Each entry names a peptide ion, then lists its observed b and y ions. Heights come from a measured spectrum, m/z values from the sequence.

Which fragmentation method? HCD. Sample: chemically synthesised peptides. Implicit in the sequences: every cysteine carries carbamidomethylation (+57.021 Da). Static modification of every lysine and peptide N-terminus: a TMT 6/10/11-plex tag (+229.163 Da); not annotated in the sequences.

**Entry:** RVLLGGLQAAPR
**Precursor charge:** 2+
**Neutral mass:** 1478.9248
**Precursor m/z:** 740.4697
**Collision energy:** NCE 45
m/z (Th)|rel_int|assignment
175.119|97.3|y1
272.172|60.3|y2
343.209|13.7|y3
386.271|60.3|b1
413.279|34.3|b6 2+
414.246|9.6|y4
469.821|32.9|b7 2+
485.340|5.5|b2
533.850|100.0|b8 2+
569.369|16.4|b9 2+
598.424|6.8|b3
653.414|9.6|b11 2+
769.432|32.9|y8
825.551|43.8|b6
882.516|26.0|y9
938.635|45.2|b7
995.600|28.8|y10
1066.693|21.9|b8
1094.668|31.5|y11
1137.731|13.7|b9
END

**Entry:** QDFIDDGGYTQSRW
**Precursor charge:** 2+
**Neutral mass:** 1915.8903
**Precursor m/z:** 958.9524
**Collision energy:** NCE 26
m/z (Th)|rel_int|assignment
358.229|19.6|b1
448.230|3.9|y3
473.256|66.7|b2
576.289|2.0|y4
620.324|13.7|b3
677.337|3.9|y5
733.408|17.7|b4
840.400|2.0|y6
848.435|66.7|b5
856.908|29.4|b13 2+
897.421|2.0|y7
954.443|100.0|y8
963.462|98.0|b6
1069.470|41.2|y9
1077.505|5.9|b8
1184.497|7.8|y10
1240.568|5.9|b9
1297.581|3.9|y11
1444.649|13.7|y12
1559.676|3.9|y13
END

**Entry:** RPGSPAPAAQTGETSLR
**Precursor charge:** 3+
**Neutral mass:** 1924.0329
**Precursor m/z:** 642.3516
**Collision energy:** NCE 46
m/z (Th)|rel_int|assignment
175.119|100.0|y1
193.639|9.0|b1 2+
242.166|5.0|b2 2+
270.676|13.0|b3 2+
288.203|20.0|y2
314.192|44.0|b4 2+
362.719|31.0|b5 2+
375.235|23.0|y3
386.271|51.0|b1
398.237|59.0|b6 2+
446.764|65.0|b7 2+
476.283|59.0|y4
482.282|87.0|b8 2+
517.801|28.0|b9 2+
581.830|19.0|b10 2+
605.325|11.0|y5
627.378|14.0|b4
662.347|54.0|y6
724.430|16.0|b5
763.394|57.0|y7
795.467|53.0|b6
891.453|27.0|y8
962.490|39.0|y9
1033.527|31.0|y10
1130.580|21.0|y11
END

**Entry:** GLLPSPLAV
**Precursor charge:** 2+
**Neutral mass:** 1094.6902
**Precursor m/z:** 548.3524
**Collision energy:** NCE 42
m/z (Th)|rel_int|assignment
118.086|8.0|y1
189.123|12.0|y2
287.192|7.0|b1
399.260|3.0|y4
400.276|41.0|b2
513.360|100.0|b3
610.413|4.0|b4
696.429|3.0|y7
697.445|73.0|b5
907.581|2.0|b7
END

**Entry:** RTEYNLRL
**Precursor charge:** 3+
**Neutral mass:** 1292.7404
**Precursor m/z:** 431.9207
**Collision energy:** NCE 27
m/z (Th)|rel_int|assignment
132.102|20.5|y1
193.639|14.1|b1 2+
244.163|15.4|b2 2+
258.169|6.4|y4 2+
288.203|14.1|y2
308.684|75.6|b3 2+
339.700|6.4|y5 2+
390.216|10.3|b4 2+
401.287|41.0|y3
447.238|100.0|b5 2+
503.780|69.3|b6 2+
515.330|79.5|y4
678.393|61.6|y5
908.484|6.4|y7
END

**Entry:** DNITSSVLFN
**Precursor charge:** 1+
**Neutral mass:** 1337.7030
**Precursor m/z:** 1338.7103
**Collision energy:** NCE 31
m/z (Th)|rel_int|assignment
280.129|2.0|y2
345.197|15.0|b1
459.240|28.0|b2
572.324|42.0|b3
673.372|41.0|b4
760.404|36.0|b5
847.436|91.0|b6
946.504|93.0|b7
1059.588|100.0|b8
1206.657|35.0|b9
END